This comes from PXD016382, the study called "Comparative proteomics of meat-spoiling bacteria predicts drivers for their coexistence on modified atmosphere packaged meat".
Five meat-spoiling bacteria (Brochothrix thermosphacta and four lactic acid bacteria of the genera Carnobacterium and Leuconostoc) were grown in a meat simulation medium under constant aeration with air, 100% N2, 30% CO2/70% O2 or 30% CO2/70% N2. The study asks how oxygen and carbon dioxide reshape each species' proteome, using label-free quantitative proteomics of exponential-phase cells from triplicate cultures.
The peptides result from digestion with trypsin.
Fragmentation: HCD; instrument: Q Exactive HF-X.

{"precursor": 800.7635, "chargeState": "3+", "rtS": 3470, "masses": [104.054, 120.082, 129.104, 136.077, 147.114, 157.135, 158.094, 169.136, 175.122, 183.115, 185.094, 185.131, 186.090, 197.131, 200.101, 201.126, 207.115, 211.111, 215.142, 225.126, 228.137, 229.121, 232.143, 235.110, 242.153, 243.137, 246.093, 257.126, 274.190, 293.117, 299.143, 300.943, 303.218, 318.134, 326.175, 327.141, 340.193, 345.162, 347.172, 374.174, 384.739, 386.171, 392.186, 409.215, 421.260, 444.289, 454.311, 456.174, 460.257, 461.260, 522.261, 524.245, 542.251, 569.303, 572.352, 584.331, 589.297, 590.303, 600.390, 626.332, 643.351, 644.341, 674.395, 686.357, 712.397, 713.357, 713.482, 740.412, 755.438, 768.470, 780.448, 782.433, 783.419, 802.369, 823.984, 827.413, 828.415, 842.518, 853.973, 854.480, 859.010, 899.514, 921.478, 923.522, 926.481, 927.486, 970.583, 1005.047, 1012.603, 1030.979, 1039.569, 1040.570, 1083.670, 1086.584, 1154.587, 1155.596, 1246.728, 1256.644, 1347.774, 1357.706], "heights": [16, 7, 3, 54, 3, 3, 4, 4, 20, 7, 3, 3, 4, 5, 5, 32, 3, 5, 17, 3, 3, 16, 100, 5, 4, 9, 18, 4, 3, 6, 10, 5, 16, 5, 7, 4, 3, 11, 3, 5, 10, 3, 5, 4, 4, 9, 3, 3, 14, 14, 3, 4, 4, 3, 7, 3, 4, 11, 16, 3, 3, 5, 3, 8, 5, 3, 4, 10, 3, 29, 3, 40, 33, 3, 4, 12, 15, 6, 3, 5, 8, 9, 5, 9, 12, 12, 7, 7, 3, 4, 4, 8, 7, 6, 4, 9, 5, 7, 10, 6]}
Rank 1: EVYYEANAITYLQELPSIKR
Match confidence: 99%
Modifications: none | Bonds covered: 13 of 19 | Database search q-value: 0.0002 | Measured neutral mass: 2399.269 Da
Marked peaks: 175.12 y1 | 303.22 y2 | 600.39 y5 | 713.48 y6 | 842.52 y7 | 970.58 y8 | 1083.67 y9 | 1246.73 y10 | 1347.77 y11 | 674.40 y11++ | 859.01 y15++ | 923.52 y16++ | 1005.05 y17++ | 1086.58 y18++ | 229.12 b2 | 392.19 b3 | 158.09 y1-NH3 | 211.11 b2-H2O | 374.17 b3-H2O | 201.13 a2 | 257.13 internal ANA | 340.19 internal ELP | 386.17 internal EANA | 136.08 imm. Y
Probable second peptide in the scan: ELTTDLVDQYFVR [z=2] - 243.14 b2 | 274.19 y2 | 421.26 y3 | 584.33 y4 | 827.41 y6 | 926.48 y7 | 1039.57 y8